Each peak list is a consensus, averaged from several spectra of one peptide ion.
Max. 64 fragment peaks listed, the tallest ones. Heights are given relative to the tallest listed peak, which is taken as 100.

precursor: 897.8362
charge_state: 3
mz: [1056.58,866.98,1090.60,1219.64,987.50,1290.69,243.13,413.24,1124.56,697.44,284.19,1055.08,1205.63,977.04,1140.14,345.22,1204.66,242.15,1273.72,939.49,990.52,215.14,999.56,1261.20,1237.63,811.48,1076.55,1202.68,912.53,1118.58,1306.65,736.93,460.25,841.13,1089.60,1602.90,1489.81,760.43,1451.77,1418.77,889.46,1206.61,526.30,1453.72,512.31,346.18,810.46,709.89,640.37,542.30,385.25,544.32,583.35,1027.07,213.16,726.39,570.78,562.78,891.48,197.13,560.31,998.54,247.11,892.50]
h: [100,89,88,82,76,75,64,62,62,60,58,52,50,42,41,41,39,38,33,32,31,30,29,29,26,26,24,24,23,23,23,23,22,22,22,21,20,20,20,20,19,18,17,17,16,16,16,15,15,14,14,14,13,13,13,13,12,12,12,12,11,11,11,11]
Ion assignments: 213.16: VL internal | 215.14: LE-CO internal | 243.13: LE internal | 284.19: b3 | 385.25: a4 | 413.24: b4 | 512.31: b5 | 583.35: b6 | 640.37: b7 | 697.44: y6 | 709.89: y13²⁺ | 736.93: b15²⁺ | 811.48: y7 | 841.13: y24³⁺ | 912.53: y8 | 977.04: y18²⁺ | 990.52: b10 | 999.56: y9 | 1055.08: y20²⁺ | 1056.58: y10 | 1089.60: b11 | 1090.60: y21²⁺ | 1140.14: y22²⁺ | 1202.68: b12 | 1204.66: y23²⁺ | 1219.64: y11 | 1261.20: y24²⁺ | 1273.72: b13 | 1290.69: y12 | 1418.77: y13 | 1489.81: y14 | 1602.90: y15
Plausible peptides:
* AVLEVAGVHNVLAKAYGSTNPINVVR	99%
PTMs: none | Chemical formula: C120H199N35O35 | Theoretical neutral mass: 2690.4868 Da | Explained intensity: 60% | Bonds covered: 18 of 25 | Residues whose order the peaks leave open: A1-V2, H9-N10, P21-R26

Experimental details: Sample origin: Escherichia coli. Fragmentation type: HCD.